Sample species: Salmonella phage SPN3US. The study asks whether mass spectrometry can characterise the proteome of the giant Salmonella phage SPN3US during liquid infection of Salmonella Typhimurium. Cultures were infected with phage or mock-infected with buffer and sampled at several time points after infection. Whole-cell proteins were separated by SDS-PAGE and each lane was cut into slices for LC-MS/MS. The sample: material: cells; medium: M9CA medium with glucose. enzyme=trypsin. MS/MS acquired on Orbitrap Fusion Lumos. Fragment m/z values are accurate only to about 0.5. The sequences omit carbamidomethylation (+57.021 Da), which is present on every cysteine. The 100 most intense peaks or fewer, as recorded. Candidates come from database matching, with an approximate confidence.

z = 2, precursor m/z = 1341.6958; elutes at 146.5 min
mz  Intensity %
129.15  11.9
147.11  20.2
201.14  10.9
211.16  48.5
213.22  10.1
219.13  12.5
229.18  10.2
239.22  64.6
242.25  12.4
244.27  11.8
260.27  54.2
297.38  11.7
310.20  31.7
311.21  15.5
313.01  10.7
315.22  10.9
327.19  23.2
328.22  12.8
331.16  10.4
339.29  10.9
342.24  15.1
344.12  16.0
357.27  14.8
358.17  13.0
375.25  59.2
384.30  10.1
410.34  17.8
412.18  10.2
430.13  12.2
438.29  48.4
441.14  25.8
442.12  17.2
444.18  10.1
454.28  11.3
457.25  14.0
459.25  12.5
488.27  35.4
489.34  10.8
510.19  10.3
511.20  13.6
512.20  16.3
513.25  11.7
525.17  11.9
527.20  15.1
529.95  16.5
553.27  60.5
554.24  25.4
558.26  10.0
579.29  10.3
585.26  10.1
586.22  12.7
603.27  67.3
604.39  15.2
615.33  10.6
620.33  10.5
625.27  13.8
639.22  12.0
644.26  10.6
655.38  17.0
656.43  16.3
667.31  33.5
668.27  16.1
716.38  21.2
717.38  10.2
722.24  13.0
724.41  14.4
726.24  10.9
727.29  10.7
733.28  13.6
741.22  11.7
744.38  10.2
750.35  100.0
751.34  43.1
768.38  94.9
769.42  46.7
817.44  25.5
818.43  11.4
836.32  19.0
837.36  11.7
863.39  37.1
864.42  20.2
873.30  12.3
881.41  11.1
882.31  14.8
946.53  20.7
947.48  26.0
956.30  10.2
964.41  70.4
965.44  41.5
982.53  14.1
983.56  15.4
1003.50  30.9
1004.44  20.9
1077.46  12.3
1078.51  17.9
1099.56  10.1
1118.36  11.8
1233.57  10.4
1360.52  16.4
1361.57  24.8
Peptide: (+26)-VLAQDNTLTIQVGANDGETIDIDLK, 90%
PTMs: an acetaldehyde adduct on the N-terminus; Error: +0.4 ppm; Intensity explained: 59%; Backbone bonds with an ion: 18 of 24; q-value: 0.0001; Neutral mass: 2681.377 Da
Fragment assignments:
* 147.11 = y1
* 211.16 = a2
* 239.22 = b2
* 260.27 = y2
* 310.20 = b3
* 375.25 = y3
* 410.34 = a4
* 438.29 = b4
* 488.27 = y4
* 489.34 = y4 isotope
* 553.27 = b5
* 554.24 = b5 isotope
* 585.26 = y5-H2O
* 603.27 = y5
* 604.39 = y5 isotope
* 667.31 = b6
* 668.27 = b6 isotope
* 716.38 = y6
* 717.38 = y6 isotope
* 750.35 = b7-H2O
* 751.34 = b7-H2O isotope
* 768.38 = b7
* 769.42 = b7 isotope
* 817.44 = y7
* 818.43 = y7 isotope
* 863.39 = b8-H2O
* 881.41 = b8
* 946.53 = y8
* 964.41 = b9-H2O
* 965.44 = b9-H2O isotope
* 982.53 = b9
* 1003.50 = y9
* 1004.44 = y9 isotope
* 1078.51 = b10-NH3
* 1360.52 = y13